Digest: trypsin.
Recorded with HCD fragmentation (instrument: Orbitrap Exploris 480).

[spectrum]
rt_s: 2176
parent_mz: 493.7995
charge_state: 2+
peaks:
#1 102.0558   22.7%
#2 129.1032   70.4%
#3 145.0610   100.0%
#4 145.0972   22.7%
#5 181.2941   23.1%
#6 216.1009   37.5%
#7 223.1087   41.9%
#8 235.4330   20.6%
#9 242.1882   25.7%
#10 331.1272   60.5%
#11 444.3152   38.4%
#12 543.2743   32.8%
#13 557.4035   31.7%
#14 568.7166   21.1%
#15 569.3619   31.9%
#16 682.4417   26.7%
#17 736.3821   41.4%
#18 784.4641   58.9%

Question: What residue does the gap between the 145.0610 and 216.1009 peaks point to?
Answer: Observed 71.0399, residue mass 71.0371, matched to alanine (A).

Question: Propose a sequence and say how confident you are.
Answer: SGADVLKLLA
Match confidence: near certain

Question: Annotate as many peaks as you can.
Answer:
444.3152: y4
557.4035: y5
145.0610: b2
216.1009: b3
331.1272: b4
543.2743: b6
784.4641: b8
242.1882: internal LK

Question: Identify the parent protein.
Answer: L-lactate oxidase (GFC01_11715, A0A6N7IS66, Desulfofundulus thermobenzoicus), residues 272 to 281.

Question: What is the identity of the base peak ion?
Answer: The ion b2 accounts for m/z 145.0610: the first 2 residues (SG), charge 1+.